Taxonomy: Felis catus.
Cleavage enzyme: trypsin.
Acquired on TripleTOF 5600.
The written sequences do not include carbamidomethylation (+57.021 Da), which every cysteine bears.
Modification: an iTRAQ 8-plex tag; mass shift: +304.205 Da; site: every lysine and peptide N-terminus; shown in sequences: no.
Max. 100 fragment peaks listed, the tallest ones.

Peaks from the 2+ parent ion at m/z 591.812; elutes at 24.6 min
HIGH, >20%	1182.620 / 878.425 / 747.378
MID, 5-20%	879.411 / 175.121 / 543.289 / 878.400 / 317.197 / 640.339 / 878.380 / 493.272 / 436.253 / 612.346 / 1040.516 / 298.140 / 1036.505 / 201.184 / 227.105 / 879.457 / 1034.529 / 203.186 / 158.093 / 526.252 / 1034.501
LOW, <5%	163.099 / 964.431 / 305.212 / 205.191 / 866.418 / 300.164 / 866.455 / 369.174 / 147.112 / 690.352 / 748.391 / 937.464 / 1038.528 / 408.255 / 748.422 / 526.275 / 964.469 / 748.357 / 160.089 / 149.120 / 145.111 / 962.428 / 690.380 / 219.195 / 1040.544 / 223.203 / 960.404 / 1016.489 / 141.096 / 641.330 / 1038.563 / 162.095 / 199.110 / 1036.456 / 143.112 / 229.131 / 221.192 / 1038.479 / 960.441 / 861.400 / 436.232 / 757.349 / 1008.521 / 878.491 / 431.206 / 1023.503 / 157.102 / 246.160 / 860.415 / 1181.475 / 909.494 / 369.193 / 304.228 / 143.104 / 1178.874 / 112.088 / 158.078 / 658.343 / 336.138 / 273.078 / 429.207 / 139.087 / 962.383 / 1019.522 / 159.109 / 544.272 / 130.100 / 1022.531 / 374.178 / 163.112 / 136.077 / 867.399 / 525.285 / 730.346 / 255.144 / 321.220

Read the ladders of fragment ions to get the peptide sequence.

Neutral mass 1181.609 Da (precursor m/z 591.812, 2+).

y ladder, starting at 19.018 for water plus a proton, read from the C-terminus:
y1 175.121: +156.103 = R
y2 246.160: +71.039 = A
y3 317.197: +71.037 = A
y5 543.289: +226.092 = a gap that could be E + P
y6 690.352: +147.063 = F
y7 747.378: +57.026 = G
What is left from the last y ion to MH+: 435.24 = M with the terminal +304.21

b series, read from the N-terminus, starting from a proton (1.007):
b1 436.253: +435.246 = M with the terminal +304.21
b2 493.272: +57.019 = G
b3 640.339: +147.067 = F
b ion 937.464: +297.125 = a gap, not read here
(MH+ - H2O) less the final b ion: 227.14 = a gap that could be A + R, or L/I + N, or Q + V

What the steps support is MGF[226.092 Da]AAR; they leave the rest open.

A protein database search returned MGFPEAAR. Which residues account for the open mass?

PE accounts for the 226.092 gap (calc. 226.095).
Its calculated mass is 1181.617 Da, and the precursor gives 1181.609.

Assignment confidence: 99%
Peaks accounted for: 112.088 [imm. R-NH3]; 158.093 [y(1)-NH3]; 175.121 [y(1)]; 229.131 [y(2)-NH3]; 246.160 [y(2)]; 298.140 [internal PEA]; 300.164 [y(3)-NH3]; 305.212 [whole tag]; 317.197 [y(3)]; 408.255 [a(1)]; 429.207 [y(4)-NH3]; 436.253 [b(1)]; 493.272 [b(2)]; 525.285 [y(5)-H2O]; 526.252 [y(5)-NH3]; 543.289 [y(5)]; 612.346 [a(3)]; 640.339 [b(3)]; 690.352 [y(6)]; 730.346 [y(7)-NH3]; 747.378 [y(7)]; 866.455 [b(5)]; 937.464 [b(6)]; 1008.521 [b(7)]; 1182.620 [precursor]